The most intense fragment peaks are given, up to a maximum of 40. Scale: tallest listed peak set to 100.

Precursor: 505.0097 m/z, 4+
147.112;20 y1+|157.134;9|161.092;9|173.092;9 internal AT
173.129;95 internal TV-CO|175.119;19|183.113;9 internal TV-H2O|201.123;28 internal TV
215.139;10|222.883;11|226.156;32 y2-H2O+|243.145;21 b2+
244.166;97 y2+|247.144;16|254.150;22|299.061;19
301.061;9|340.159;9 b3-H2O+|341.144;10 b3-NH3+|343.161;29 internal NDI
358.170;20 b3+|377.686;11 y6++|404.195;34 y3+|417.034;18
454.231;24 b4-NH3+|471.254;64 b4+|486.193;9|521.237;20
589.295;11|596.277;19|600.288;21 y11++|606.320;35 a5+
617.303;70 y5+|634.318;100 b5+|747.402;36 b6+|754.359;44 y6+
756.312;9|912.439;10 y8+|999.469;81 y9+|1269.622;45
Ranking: {"KNDIYIATVSSAHNVC(cam)PK": "99%"}
Error: -0.1 ppm | Share of listed intensity explained: 78% | Backbone bonds with an ion: 13 of 17 | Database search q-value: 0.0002 | Protein match: Rab GDP dissociation inhibitor (BJF96_g142, A0A2J8CHB7) | Residues: 347-364 | Protein's organism: Verticillium dahliae | Order not fixed by the main ion series: K1-N2, T8-V9, S11-A12, N14-V15

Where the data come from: The sample was prepared from Verticillium dahliae JR2. The sample: strain: JR2; material: mycelium; medium: potato dextrose medium; time: 5 days growth; extract: GFP-Trap pull-down eluate. Digestion of the proteins employed trypsin. Analysis was carried out on Q Exactive HF. Fragments with a clear isotope pattern were recalculated as singly charged ions.